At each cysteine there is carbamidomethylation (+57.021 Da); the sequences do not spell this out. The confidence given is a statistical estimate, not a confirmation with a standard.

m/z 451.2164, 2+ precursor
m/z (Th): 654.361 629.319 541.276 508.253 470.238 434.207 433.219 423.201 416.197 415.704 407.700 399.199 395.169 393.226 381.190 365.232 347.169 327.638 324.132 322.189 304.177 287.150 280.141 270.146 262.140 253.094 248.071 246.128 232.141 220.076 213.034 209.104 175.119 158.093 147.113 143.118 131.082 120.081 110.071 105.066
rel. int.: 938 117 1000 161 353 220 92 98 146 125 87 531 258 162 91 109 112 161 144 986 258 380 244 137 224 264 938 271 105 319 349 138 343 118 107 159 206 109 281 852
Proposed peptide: SCIAAHDK
Confidence: 99%
Mods: only the fixed ones; Calculated monoisotopic mass: 900.4124 Da; Intensity explained: 53%; Bond coverage: 7 of 7; From protein: Transforming growth factor-beta-induced protein ig-h3 (TGFBI, Q15582); Organism: Homo sapiens
Assignments: immonium H 110.071, y1+ 147.113, int(AH) 209.104, a2+ 220.076, b2+ 248.071, int(HD) 253.094, y2+ 262.140, int(AAH) 280.141, int(AHD) 324.132, y3-H2O+ 381.190, int(IAAH) 393.226, int(AAHD) 395.169, y3+ 399.199, y7++ 407.700, int(CIAA) 416.197, y4+ 470.238, y5+ 541.276, y6+ 654.361

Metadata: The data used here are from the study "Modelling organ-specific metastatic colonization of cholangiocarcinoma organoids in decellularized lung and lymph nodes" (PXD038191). This one is from Homo sapiens. The sample: material: decellularized lung tissue. Cleaved with trypsin. Peptides were fragmented with HCD and the spectra were recorded on Orbitrap Fusion Lumos.